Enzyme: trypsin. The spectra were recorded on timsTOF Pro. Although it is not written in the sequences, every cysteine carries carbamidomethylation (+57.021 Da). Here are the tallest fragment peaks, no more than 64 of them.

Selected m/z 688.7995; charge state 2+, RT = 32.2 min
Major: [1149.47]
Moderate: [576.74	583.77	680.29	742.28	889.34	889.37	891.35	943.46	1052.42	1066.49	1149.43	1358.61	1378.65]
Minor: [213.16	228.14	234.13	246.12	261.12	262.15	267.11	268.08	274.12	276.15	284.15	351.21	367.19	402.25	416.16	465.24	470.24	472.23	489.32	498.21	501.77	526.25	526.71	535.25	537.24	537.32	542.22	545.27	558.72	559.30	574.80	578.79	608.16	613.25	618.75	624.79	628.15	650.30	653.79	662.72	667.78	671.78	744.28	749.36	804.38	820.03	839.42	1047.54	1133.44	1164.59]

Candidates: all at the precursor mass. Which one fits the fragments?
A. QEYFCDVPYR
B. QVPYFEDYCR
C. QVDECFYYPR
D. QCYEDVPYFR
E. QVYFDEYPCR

Best fit: B
In terms of matched b and y ions, the counts are 0 for A, 8 for B, 2 for C, 0 for D and 2 for E.

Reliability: 99%
Explained peaks: 228.14 (b2), 261.12 (internal PY), 470.24 (b4-H2O), 498.21 (y3), 526.71 (y7(2+)), 537.24 (internal PYFE), 613.25 (y4), 680.29 (parent-NH3(2+)), 742.28 (y5), 889.34 (y6), 1052.42 (y7), 1149.47 (y8)